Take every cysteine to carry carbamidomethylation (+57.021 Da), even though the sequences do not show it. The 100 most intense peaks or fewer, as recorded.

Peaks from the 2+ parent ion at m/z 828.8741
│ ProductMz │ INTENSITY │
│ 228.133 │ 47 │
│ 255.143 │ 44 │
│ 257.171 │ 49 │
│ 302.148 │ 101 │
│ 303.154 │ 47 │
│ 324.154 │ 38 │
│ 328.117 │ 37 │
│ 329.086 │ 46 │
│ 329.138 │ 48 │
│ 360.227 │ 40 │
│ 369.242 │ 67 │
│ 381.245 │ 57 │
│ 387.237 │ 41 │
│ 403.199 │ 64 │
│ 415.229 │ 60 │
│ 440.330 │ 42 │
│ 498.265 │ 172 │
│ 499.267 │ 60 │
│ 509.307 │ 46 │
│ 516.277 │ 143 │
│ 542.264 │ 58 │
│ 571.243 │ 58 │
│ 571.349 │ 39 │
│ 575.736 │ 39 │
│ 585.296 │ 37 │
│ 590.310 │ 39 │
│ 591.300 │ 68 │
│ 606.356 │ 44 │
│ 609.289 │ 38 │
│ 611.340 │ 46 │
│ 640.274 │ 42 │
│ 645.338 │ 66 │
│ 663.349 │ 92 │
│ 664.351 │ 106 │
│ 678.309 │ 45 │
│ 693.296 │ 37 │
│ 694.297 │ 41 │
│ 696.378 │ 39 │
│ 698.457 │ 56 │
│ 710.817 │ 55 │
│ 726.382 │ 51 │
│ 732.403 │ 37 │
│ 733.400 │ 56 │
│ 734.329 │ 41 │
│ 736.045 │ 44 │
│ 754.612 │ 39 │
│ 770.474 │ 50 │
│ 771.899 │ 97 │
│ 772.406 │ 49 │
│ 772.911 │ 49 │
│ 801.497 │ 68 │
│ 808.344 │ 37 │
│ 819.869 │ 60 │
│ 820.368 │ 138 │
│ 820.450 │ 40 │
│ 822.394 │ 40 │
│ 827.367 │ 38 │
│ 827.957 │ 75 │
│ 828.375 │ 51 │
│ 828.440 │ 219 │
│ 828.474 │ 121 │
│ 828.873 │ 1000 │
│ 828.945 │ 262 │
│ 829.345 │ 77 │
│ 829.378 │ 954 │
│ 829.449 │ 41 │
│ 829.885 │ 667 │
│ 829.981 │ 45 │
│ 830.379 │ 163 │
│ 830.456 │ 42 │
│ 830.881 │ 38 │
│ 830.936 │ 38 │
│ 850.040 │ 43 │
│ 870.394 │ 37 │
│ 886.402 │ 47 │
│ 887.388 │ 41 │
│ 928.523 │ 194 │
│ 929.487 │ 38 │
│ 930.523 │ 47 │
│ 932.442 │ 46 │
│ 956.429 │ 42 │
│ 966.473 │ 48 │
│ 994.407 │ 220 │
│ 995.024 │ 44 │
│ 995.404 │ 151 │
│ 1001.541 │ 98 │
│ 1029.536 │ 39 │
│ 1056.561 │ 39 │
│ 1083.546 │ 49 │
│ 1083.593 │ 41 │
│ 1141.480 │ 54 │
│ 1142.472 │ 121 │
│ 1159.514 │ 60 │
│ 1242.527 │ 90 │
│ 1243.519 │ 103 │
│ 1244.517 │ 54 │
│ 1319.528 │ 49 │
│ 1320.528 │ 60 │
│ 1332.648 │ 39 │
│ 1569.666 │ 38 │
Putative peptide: PGFLTFWDQCTER (65%) / something else (35%)
Peaks accounted for: 302.148 (b_3) | 303.154 (b_3 isotope) | 387.237 (a_4) | 415.229 (b_4) | 498.265 (b_5-H2O) | 499.267 (b_5-H2O isotope) | 516.277 (b_5) | 571.243 (y_8++) | 645.338 (b_6-H2O) | 663.349 (b_6) | 678.309 (y_10++) | 693.296 (y_5) | 819.869 (p-H2O++) | 820.368 (p-NH3++) | 828.873 (p++) | 829.378 (p++ isotope) | 829.885 (p++ 2nd isotope) | 830.379 (p++ 3rd isotope) | 994.407 (y_7) | 995.404 (y_7 isotope) | 1141.480 (y_8) | 1242.527 (y_9)

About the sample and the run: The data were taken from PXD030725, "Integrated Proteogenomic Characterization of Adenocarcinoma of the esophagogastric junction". This sample is of Homo sapiens origin. Sample details: material: esophagogastric junction tissue. The protease used was trypsin. Instrument of acquisition: autoflex.